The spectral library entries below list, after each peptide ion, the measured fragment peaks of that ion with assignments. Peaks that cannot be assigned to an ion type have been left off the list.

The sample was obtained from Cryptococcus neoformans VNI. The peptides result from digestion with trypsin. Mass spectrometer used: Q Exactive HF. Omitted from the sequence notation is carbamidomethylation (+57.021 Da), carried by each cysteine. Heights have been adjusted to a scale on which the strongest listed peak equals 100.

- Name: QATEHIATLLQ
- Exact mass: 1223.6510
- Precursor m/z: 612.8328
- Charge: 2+
Peak m/z|rel_int %|ion
147.076|100|y1
86.097|58|imm L/I
260.160|34|y2
130.050|22|y1-NH3
101.071|7|a1
243.134|3|y2-NH3
474.250|3|b9-H2O^2+
84.045|3|imm E-H2O
172.108|3|a2
200.103|3|b2
680.336|3|b6
373.244|2|y3
417.709|2|b8-H2O^2+
426.714|2|b8^2+
550.226|2|b5-NH3
215.139|2|int TL
603.827|2|p-H2O^2+
474.291|2|y4
102.055|2|imm E
734.347|2|b7-NH3
834.407|2|b8-H2O
965.498|1|b9
481.242|1|int TEHI
227.175|1|int LL
//
Confidence in the match: almost certain, 99%

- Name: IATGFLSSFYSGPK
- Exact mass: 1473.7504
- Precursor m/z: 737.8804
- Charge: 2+
Peak m/z|rel_int %|ion
86.097|100|imm L/I
185.128|49|b2
120.081|35|imm F
157.133|31|a2
306.145|21|int TGF
490.265|16|b5
286.175|13|b3
462.269|12|a5
472.255|11|b5-H2O
872.410|11|y8
785.382|9|y7
419.227|8|int TGFL
325.187|8|b4-H2O
301.187|8|y3
388.218|8|y4
233.164|8|int FL-CO
377.181|8|int ATGF
728.874|8|p-H2O^2+
585.337|7|b6-H2O
147.113|7|y1
129.102|7|y1-H2O
173.092|7|int AT
343.197|6|b4
74.061|6|imm T
242.113|6|int SGP
318.181|5|int GFL
261.159|5|int FL
551.283|5|y5
70.066|5|imm P
//
Confidence in the match: almost certain, 99%